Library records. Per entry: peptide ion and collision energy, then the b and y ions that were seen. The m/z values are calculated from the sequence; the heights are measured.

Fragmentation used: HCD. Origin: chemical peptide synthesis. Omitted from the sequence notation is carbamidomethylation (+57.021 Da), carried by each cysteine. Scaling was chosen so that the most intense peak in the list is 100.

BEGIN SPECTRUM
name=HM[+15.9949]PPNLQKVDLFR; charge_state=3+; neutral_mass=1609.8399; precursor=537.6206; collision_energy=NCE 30
m/z (Th);I;assignment
175.119;9;y1
285.102;26;b2
297.129;3;b5(2+)
322.187;1;y2
353.671;6;b6(2+)
389.235;7;y6(2+)
435.271;15;y3
509.806;3;y8(2+)
531.282;4;b9(2+)
550.298;24;y4
566.827;1;y9(2+)
588.795;3;b10(2+)
593.250;20;b5
615.354;14;y10(2+)
649.367;36;y5
663.880;100;y11(2+)
706.334;9;b6
737.398;11;y12(2+)
777.462;25;y6
834.393;7;b7
905.520;7;y7
1018.604;1;y8
1132.647;1;y9
1229.700;3;y10
END SPECTRUM

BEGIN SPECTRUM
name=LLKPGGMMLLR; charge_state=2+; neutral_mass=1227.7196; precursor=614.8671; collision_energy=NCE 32
m/z (Th);I;assignment
175.119;3;y1
227.175;4;b2
437.736;9;y8(2+)
501.783;25;y9(2+)
720.390;2;y6
777.411;7;y7
874.464;100;y8
1002.559;6;y9
END SPECTRUM

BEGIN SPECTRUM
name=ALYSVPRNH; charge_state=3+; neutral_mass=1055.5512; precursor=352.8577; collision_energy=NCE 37
m/z (Th);I;assignment
156.077;46;y1
185.128;7;b2
262.140;24;y4(2+)
270.120;13;y2
426.221;6;y3
523.274;100;y4
622.342;16;y5
709.374;46;y6
872.437;4;y7
END SPECTRUM

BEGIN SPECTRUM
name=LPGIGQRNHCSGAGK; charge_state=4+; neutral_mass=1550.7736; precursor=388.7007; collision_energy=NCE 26
m/z (Th);I;assignment
147.113;6;y1
204.134;6;y2
211.144;2;b2
268.166;2;b3
275.171;2;y3
290.131;3;y6(2+)
332.193;4;y4
391.184;2;y11(3+)
419.225;7;y5
428.879;3;y12(3+)
447.886;22;y13(3+)
480.237;100;y14(3+)
493.733;2;y9(2+)
557.762;2;y10(2+)
579.255;7;y6
586.273;34;y11(2+)
642.815;12;y12(2+)
671.326;42;y13(2+)
END SPECTRUM

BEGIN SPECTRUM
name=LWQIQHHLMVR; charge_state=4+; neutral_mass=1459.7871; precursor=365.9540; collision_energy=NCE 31
m/z (Th);I;assignment
175.119;40;y1
203.118;4;y3(2+)
259.660;2;y4(2+)
274.187;31;y2
300.171;14;b2
328.189;46;y5(2+)
396.719;54;y6(2+)
405.228;75;y3
428.229;10;b3
429.566;3;b10(3+)
460.748;7;y7(2+)
517.290;17;y8(2+)
518.312;97;y4
581.319;7;y9(2+)
655.371;100;y5
792.430;40;y6
920.488;17;y7
END SPECTRUM

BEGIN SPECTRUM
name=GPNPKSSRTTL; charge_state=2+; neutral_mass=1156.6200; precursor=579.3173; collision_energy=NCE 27
m/z (Th);I;assignment
155.081;10;b2
269.124;19;b3
396.732;4;y7(2+)
412.722;8;b8(2+)
445.259;41;y8(2+)
463.246;9;b9(2+)
494.272;6;b5
502.280;26;y9(2+)
513.770;18;b10(2+)
550.807;13;y10(2+)
577.330;9;y5
581.304;5;b6
664.362;33;y6
792.457;8;y7
889.510;100;y8
1003.553;17;y9
END SPECTRUM

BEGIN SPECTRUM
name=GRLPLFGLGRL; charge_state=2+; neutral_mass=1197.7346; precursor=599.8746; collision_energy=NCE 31
m/z (Th);I;assignment
132.102;11;y1
214.130;44;b2
327.214;22;b3
424.267;11;b4
436.771;44;y8(2+)
515.330;22;y5
534.327;33;b10(2+)
537.351;22;b5
662.398;33;y6
684.419;22;b6
741.441;22;b7
775.482;17;y7
854.525;17;b8
872.535;100;y8
911.546;17;b9
985.619;56;y9
END SPECTRUM

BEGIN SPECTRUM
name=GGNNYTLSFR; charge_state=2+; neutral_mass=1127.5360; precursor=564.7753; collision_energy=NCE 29
m/z (Th);I;assignment
115.050;5;b2
175.119;14;y1
229.093;13;b3
322.187;15;y2
343.136;9;b4
409.219;51;y3
506.199;8;b5
522.303;48;y4
623.351;100;y5
786.414;40;y6
900.457;16;y7
END SPECTRUM

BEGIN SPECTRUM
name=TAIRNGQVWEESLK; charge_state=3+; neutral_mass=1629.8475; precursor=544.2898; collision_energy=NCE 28
m/z (Th);I;assignment
147.113;10;y1
173.092;23;b2
260.197;3;y2
307.174;1;b6(2+)
347.229;7;y3
371.204;15;b7(2+)
396.200;13;y6(2+)
420.738;3;b8(2+)
442.277;3;b4
445.735;4;y7(2+)
476.271;13;y4
513.778;3;b9(2+)
556.320;3;b5
605.314;37;y5
613.342;5;b6
673.347;13;y11(2+)
729.889;100;y12(2+)
741.400;53;b7
765.407;22;y13(2+)
791.393;81;y6
840.469;29;b8
890.462;23;y7
END SPECTRUM